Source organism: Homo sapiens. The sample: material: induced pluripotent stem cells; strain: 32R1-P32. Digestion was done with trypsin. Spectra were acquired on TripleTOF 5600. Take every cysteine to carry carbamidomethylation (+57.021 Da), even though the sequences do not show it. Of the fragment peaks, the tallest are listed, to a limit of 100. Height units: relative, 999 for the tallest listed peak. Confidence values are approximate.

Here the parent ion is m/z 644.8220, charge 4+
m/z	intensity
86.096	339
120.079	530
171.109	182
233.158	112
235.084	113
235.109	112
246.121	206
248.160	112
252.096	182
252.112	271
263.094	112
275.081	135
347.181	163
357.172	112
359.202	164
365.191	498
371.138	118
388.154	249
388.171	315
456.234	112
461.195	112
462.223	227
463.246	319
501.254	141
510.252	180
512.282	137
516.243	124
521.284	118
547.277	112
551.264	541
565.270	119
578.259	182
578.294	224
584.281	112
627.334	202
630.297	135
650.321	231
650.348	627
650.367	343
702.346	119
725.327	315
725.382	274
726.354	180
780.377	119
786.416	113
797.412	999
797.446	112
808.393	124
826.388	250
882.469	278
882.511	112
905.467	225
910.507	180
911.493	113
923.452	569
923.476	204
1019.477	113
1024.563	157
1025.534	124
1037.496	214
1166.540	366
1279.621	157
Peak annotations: {"y_2": 248.160, "y_4": 463.246, "y_7": 826.388, "y_8": 923.452, "y_8^2+": 462.223, "y_9": 1037.496, "y_10": 1166.540, "y_11": 1279.621, "b_2": 252.112, "b_3": 365.191, "b_4": 551.264, "b_5": 650.348, "b_6": 797.412, "b_7": 910.507, "y_7-H2O": 808.393, "y_9-H2O": 1019.477, "y_9-H2O^2+": 510.252, "b_2-NH3": 235.084, "b_3-H2O": 347.181, "b_6-NH3": 780.377, "b_9-NH3^2+": 584.281, "int. NC": 275.081, "int. INCL": 501.254, "L/I immonium": 86.096, "F immonium": 120.079}
Possible peptides:
1) NHIWVFINCLIENPTFDSQTK (99%)
PTMs: only the fixed ones
Formula: C117H174N30O34S
Monoisotopic mass: 2575.2529 Da
Precursor error: +2.3 ppm
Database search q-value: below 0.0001
Protein's organism: Homo sapiens
Observed mass: 2575.259 Da